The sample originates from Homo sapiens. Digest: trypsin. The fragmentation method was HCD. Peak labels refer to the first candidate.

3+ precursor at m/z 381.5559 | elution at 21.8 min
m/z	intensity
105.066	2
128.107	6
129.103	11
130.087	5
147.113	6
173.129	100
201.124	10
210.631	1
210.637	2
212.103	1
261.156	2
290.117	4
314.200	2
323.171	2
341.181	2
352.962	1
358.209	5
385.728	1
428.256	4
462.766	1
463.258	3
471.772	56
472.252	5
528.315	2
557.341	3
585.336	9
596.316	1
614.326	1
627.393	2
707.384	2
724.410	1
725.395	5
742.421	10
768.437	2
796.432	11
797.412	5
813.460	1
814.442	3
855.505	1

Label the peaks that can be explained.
[(147.113, "y1 +K"), (261.156, "y2 +N"), (358.209, "y3 +P"), (627.393, "y5 +RL"), (314.200, "y5^2+"), (742.421, "y6 +D"), (855.505, "y7 +L"), (428.256, "y7^2+"), (471.772, "y8^2+ +S"), (528.315, "y9^2+ +I"), (201.124, "b2 +SI"), (129.103, "y1-18"), (130.087, "y1-17"), (341.181, "y3-17"), (724.410, "y6-18"), (725.395, "y6-17"), (462.766, "y8-18^2+"), (463.258, "y8-17^2+"), (173.129, "a2"), (212.103, "internal PN"), (472.252, "internal SLDR")]

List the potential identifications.
SISLDRLPNK
Probability correct: 0.99

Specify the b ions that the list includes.
b2.

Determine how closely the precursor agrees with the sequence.
Theory gives m/z 381.5558; the error is then +0.3 ppm.

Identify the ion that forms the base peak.
The identity of the m/z 173.129 peak is a2: the first 2 residues (SI), charge 1+, minus CO.